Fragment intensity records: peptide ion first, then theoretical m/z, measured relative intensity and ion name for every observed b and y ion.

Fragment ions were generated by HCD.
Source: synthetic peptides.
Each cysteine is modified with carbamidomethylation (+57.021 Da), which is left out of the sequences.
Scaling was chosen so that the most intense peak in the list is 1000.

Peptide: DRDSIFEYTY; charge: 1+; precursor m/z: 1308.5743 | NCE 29
272.135=100 <b2>
283.129=20 <y2>
387.162=310 <b3>
446.192=40 <y3>
474.194=60 <b4>
587.278=60 <b5>
722.303=30 <y5>
734.347=70 <b6>
835.387=70 <y6>
863.389=410 <b7>
1026.453=80 <b8>
1127.500=120 <b9>
1193.547=1000 <y9>

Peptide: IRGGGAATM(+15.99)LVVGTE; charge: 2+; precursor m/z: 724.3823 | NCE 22
148.060=203 <y1>
249.108=288 <y2>
270.192=34 <b2>
306.130=373 <y3>
405.198=610 <y4>
416.211=119 <b9^2>
472.753=458 <b10^2>
504.266=119 <y5>
512.294=34 <b6>
522.287=1000 <b11^2>
571.821=593 <b12^2>
583.331=68 <b7>
600.332=220 <b13^2>
617.350=51 <y6>
650.856=424 <b14^2>
684.379=51 <b8>
764.386=17 <y7>
831.414=119 <b9>
865.434=34 <y8>
944.498=203 <b10>
1043.567=898 <b11>
1142.635=576 <b12>
1199.656=169 <b13>

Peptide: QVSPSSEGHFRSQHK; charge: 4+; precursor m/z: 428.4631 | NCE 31
147.113=180 <y1>
167.092=10 <y4^3>
228.134=80 <b2>
284.172=80 <y2>
313.835=20 <y7^3>
315.166=50 <b3>
332.842=30 <y8^3>
401.720=90 <y6^2>
404.867=50 <y10^3>
412.219=50 <b4>
433.878=110 <y11^3>
466.229=620 <y12^3>
470.249=100 <y7^2>
495.239=110 <y13^3>
498.760=480 <y8^2>
499.262=280 <y4>
522.247=80 <b14^3>
528.262=20 <y14^3>
563.281=310 <y9^2>
606.797=630 <y10^2>
650.313=1000 <y11^2>
698.839=140 <y12^2>
714.337=20 <b13^2>
742.355=20 <y13^2>
802.432=60 <y6>

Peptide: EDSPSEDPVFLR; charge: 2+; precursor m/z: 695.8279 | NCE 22
175.119=70 <y1>
245.077=70 <b2>
288.203=90 <y2>
332.109=110 <b3>
429.162=110 <b4>
435.271=140 <y3>
516.194=40 <b5>
530.277=1000 <y9^2>
534.340=20 <y4>
573.793=440 <y10^2>
631.393=360 <y5>
645.236=30 <b6>
746.420=240 <y6>
760.263=40 <b7>
875.462=80 <y7>
956.384=10 <b9>
962.494=80 <y8>
1059.547=170 <y9>
1146.579=30 <y10>